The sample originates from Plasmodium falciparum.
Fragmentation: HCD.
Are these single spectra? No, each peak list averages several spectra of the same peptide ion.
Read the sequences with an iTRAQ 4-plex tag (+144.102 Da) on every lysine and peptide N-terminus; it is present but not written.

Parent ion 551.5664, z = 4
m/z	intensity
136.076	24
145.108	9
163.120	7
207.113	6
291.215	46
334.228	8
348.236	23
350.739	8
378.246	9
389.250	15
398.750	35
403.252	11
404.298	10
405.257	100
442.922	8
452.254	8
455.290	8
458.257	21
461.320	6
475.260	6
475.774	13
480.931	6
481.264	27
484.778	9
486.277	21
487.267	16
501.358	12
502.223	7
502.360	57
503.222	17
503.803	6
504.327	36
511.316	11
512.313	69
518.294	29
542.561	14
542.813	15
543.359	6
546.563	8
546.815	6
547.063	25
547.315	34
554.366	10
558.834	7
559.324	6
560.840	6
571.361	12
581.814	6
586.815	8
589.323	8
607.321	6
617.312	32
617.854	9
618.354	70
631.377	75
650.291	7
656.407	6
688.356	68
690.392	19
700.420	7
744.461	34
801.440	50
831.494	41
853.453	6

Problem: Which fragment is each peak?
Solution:
y3: 389.250
y4: 518.294
y5: 631.377
y6: 744.461
y7: 831.494
y8^2: 484.778
b2: 554.366
b3^2: 334.228
b4^2: 398.750
b5^2: 455.290
b6^2: 512.313
b7^2: 560.840
b8^2: 618.354
b9^3: 458.257
b10^3: 487.267
y8-18^2: 475.774
y10-18^2: 581.814
b6-17^2: 503.803
precursor-18^4: 547.063
precursor-17^4: 547.315
whole tag: 145.108

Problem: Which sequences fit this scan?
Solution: KHLEINPDHSIIETLR
Match confidence: very strong, 99%

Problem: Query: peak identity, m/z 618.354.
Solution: The m/z 618.354 peak is b8^2, meaning the first 8 residues (KHLEINPD), charge 2+.

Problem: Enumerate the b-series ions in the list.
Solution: b2, b3, b4, b5, b6, b7, b8, b9 and b10.

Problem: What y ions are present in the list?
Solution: y3, y4, y5, y6, y7 and y8.